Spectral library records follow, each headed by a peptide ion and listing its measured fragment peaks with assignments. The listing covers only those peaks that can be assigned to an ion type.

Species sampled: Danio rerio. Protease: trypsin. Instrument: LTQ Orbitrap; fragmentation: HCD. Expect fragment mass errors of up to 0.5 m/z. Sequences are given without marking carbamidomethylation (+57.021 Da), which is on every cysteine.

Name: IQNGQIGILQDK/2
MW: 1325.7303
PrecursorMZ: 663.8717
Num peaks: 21
129.14 13 y1-H2O
130.04 26 y1-NH3
147.09 16 y1
225.13 21 b2-NH3
242.17 49 b2
262.25 25 y2
372.19 15 y3-H2O
373.21 16 y3-NH3
390.15 13 y3
503.35 31 y4
523.21 19 b5-H2O
598.40 17 y5-H2O or y11-H2O 2+
655.15 23 parent-H2O 2+
673.41 53 y6
786.35 34 y7
824.34 14 b8
971.48 29 y9
972.49 11 y9 13C
1085.54 100 y10
1086.55 27 y10 13C
1196.60 20 y11-NH3
Confidence: 0.99

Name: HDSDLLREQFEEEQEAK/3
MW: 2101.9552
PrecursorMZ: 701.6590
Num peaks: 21
129.11 19 y1-H2O
147.08 21 y1
200.15 6 y2-H2O
218.21 28 y2
253.14 36 b2
312.17 8 a3
329.23 5 y3-H2O
455.29 12 b4
547.68 7 b9 2+
568.39 7 b5
621.52 11 b10 2+
695.91 29 parent-H2O 3+
750.48 21 b12 2+
814.96 32 b13 2+
825.09 23 y13 2+
878.97 24 b14 2+
882.58 9 y14 2+
926.06 65 y15 2+
943.53 38 b15 2+
974.65 16 y16-H2O 2+
983.64 100 y16 2+
Confidence: 0.99

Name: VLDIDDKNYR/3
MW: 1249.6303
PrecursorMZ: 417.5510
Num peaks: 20
136.12 24 imm(Y)
175.14 35 y1
185.20 100 a2
213.18 20 b2
348.19 49 y5 2+
405.88 52 y6 2+
452.17 32 y3
462.33 27 y7 2+
519.61 39 y8 2+
576.44 44 y9 2+
580.42 29 y4
695.26 40 y5
696.41 14 y5 13C
793.36 8 y6-NH3
810.34 91 y6
811.32 30 y6 13C
923.49 15 y7
924.64 7 y7 13C
1038.48 10 y8
1039.56 6 y8 13C
Confidence: 0.99